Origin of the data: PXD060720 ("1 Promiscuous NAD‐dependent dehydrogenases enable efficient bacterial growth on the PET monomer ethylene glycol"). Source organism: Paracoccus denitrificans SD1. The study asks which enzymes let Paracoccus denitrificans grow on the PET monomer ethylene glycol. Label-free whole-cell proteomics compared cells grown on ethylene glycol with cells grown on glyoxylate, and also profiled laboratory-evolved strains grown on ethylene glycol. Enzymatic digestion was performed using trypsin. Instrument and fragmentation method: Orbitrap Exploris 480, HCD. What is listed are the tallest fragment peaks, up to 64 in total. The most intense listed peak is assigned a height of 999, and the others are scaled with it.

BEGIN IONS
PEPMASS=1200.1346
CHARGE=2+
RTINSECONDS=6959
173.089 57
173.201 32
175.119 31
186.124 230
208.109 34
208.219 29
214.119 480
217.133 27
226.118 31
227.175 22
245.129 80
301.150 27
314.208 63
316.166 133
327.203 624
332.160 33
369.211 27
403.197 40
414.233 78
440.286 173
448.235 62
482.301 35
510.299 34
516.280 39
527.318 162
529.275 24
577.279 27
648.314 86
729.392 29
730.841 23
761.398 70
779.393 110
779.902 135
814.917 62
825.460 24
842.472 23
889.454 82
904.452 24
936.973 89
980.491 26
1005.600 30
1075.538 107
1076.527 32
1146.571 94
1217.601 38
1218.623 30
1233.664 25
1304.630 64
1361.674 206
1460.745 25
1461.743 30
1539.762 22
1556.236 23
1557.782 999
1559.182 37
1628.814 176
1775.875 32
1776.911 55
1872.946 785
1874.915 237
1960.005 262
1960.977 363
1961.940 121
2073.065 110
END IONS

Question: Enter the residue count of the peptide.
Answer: Its length is 23 residues.

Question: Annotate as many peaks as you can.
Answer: 175.12 -> y1 | 448.24 -> y4 | 577.28 -> y5 | 648.31 -> y6 | 761.40 -> y7 | 889.45 -> y8 | 1075.54 -> y9 | 1146.57 -> y10 | 1217.60 -> y11 | 1304.63 -> y12 | 1361.67 -> y13 | 1460.75 -> y14 | 1557.78 -> y15 | 779.39 -> y15^2 | 1628.81 -> y16 | 814.92 -> y16^2 | 1775.88 -> y17 | 1872.95 -> y18 | 936.97 -> y18^2 | 980.49 -> y19^2 | 2073.07 -> y20 | 214.12 -> b2 | 327.20 -> b3 | 440.29 -> b4 | 527.32 -> b5 | 842.47 -> b8 | 1539.76 -> y15-H2O | 510.30 -> b5-NH3 | 825.46 -> b8-NH3 | 186.12 -> a2 | 217.13 -> int PF-CO | 227.18 -> int IL | 245.13 -> int PF | 314.21 -> int ILS | 316.17 -> int PFA | 332.16 -> int SPF | 403.20 -> int SPFA | 1461.74 -> y14 M+1

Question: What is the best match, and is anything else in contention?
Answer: NVILSPFAPVGSAAWQLAEAMAR, very high, 99%

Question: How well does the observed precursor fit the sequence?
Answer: The m/z should be 1200.1306 in theory, so the error is +3.3 ppm.